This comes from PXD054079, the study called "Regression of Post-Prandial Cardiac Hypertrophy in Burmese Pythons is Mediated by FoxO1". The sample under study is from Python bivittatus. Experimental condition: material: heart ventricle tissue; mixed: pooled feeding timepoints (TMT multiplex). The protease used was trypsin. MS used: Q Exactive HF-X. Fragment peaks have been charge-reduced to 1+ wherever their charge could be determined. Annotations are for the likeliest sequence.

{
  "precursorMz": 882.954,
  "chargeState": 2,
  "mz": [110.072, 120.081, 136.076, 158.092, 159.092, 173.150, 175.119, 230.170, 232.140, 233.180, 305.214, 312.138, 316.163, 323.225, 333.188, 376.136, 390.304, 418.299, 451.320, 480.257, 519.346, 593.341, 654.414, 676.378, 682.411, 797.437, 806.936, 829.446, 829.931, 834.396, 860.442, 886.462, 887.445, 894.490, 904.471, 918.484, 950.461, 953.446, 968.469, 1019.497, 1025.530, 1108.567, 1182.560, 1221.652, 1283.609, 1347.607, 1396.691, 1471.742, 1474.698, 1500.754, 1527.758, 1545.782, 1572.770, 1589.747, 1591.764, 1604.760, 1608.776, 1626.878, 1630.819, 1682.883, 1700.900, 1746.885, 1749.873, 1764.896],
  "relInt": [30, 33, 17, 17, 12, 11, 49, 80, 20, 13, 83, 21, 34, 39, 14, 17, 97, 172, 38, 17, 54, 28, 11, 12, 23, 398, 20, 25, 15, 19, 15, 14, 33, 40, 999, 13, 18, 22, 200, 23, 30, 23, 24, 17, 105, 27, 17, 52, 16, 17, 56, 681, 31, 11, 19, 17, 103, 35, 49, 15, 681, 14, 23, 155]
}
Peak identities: 175.119 (y1 +R), 232.140 (y2 +G), 333.188 (y3 +T), 480.257 (y4 +F), 593.341 (y5 +L), 968.469 (y8 +PMM[+15.9949]), 1347.607 (y11 +TYD), 418.299 (b1 +[+304.2071]-I), 519.346 (b2 +T), 682.411 (b3 +Y), 797.437 (b4 +D), 894.490 (b5 +P), 1025.530 (b6 +M), 158.092 (y1-NH3), 316.163 (y3-NH3), 676.378 (y6-CH4SO), 904.471 (y8-CH4SO), 950.461 (y8-H2O), 1019.497 (y9-CH4SO), 1182.560 (y10-CH4SO), 1283.609 (y11-CH4SO), 1108.567 (b7-CH4SO), 1221.652 (b8-CH4SO), 1572.770 (b11-H2O), 390.304 (a1), 654.414 (a3), 1764.896 (p), 376.136 (int(PMM[+15.9949])), 120.081 (Imm-F), 136.076 (Imm-Y), 305.214 (tag ion)
Candidates: {"[+304.2071]-ITYDPMM[+15.9949]LFTGR": "95%"}
Modified residues: a TMTpro tag on the N-terminus and oxidation on M7; Elemental formula: C73[13C]7H126N16[15N]2O22S2; Calculated monoisotopic mass: 1763.8911 Da; Explained intensity: 56%; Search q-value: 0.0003; Organism: Python bivittatus; Observed mass: 1763.893 Da; Residues the ladder does not order: none